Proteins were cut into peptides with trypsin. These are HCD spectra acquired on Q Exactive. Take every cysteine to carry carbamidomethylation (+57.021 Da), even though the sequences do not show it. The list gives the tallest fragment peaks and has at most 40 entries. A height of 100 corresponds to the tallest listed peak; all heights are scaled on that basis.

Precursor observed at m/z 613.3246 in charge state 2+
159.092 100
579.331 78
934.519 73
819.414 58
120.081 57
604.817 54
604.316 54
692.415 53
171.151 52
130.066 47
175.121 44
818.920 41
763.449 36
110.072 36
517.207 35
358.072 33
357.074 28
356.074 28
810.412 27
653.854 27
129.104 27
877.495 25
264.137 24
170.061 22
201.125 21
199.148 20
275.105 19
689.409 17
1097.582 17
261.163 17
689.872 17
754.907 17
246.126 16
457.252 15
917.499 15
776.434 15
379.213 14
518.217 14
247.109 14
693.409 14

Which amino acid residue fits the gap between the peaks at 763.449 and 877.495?
Observed 114.046, residue mass 114.043, matched to asparagine (N).

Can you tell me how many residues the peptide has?
Its length is 11 residues.

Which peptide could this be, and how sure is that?
1. QYGNAISLFGR	99%

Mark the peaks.
y1+ 175.121
y3+ 379.213
y5+ 579.331
y6+ 692.415
y7+ 763.449
y8+ 877.495
y9+ 934.519
y10+ 1097.582
y9-NH3+ 917.499
b2-NH3+ 275.105
b5-NH3+ 517.207
a2+ 264.137
precursor-H2O++ 604.316
precursor-NH3++ 604.817
internal IS 201.125
internal LF 261.163
immonium F 120.081